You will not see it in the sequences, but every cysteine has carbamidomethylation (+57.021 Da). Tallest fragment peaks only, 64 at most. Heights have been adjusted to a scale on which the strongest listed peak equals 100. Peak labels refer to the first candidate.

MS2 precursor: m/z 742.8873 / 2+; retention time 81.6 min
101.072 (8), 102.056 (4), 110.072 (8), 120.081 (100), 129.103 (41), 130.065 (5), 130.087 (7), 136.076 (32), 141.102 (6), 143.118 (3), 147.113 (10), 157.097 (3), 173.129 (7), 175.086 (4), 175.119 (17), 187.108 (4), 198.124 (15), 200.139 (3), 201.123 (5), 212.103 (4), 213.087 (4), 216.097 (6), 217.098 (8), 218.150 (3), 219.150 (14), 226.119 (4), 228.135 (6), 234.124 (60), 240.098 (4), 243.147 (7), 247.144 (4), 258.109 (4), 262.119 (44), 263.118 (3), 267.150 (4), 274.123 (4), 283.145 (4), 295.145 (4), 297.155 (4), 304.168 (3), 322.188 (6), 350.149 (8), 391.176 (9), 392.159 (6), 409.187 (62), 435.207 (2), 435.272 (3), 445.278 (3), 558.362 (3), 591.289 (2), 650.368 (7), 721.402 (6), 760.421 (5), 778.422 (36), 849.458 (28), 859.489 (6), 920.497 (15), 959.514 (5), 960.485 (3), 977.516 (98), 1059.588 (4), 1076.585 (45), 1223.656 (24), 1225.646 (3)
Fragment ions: 175.119 is y1 | 322.188 is y2 | 435.272 is y3 | 650.368 is y5 | 721.402 is y6 | 778.422 is y7 | 849.458 is y8 | 920.497 is y9 | 977.516 is y10 | 1076.585 is y11 | 1223.656 is y12 | 262.119 is b2 | 409.187 is b3 | 959.514 is y10-H2O | 960.485 is y10-NH3 | 391.176 is b3-H2O | 392.159 is b3-NH3 | 234.124 is a2 | 129.103 is int(VG-CO) | 157.097 is int(VG) | 216.097 is int(SQ) | 219.150 is int(FV-CO) | 228.135 is int(VGA) | 247.144 is int(FV) | 267.150 is int(FF-CO) | 295.145 is int(FF) | 304.168 is int(FVG) | 101.072 is imm(Q) | 120.081 is imm(F)
Putative IDs:
1. NFFVGAAGASQLFR (0.99)
Precursor mass error: +1.9 ppm; Share of listed intensity explained: 77%; Source protein: Mitochondrial pyruvate carrier 2 (MPC2, O95563); Protein positions: 100-113; Species: Homo sapiens; Precursor neutral mass: 1483.760 Da; Stretches of unproven order: N1-F2, S10-Q11

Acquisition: Organism: Homo sapiens. Fragmentation was done with HCD.